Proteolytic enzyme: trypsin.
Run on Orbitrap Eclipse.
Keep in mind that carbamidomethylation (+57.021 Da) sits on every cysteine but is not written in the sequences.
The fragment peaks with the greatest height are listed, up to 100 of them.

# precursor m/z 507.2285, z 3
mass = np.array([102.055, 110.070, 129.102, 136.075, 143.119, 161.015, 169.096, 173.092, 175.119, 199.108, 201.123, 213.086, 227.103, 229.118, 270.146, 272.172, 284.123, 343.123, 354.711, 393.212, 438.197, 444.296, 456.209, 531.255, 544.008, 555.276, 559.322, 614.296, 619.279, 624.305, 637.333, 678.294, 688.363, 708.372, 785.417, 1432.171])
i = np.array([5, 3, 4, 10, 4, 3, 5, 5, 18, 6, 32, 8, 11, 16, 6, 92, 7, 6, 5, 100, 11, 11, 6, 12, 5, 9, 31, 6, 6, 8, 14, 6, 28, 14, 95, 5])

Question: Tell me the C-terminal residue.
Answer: Arginine, symbol R.

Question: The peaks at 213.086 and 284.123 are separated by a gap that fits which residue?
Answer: The interval measures 71.037 and matches alanine (A), residue mass 71.037.

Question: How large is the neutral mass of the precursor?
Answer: M = (m/z − 1.00728) × 3 = 1518.664 Da.

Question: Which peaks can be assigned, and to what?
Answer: 175.119 -> y1, 272.172 -> y2, 531.255 -> y5, 678.294 -> y6, 213.086 -> b2, 284.123 -> b3, 456.209 -> b5, 555.276 -> b6, 438.197 -> b5-H2O, 624.305 -> b7-H2O, 270.146 -> int. PAT, 102.055 -> imm. E

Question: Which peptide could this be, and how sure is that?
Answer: DPATAVSAEM[Oxidation]GSDPR
How sure: 0.99

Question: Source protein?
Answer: Uncharacterized protein (TGME49_217680, S8EUV4), residues 929 to 943.

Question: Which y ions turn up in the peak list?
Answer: y1, y2, y5 and y6.

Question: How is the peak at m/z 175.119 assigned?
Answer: m/z 175.119, ion y1, the last residue (R), charge 1+.

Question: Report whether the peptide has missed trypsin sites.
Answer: Zero missed sites.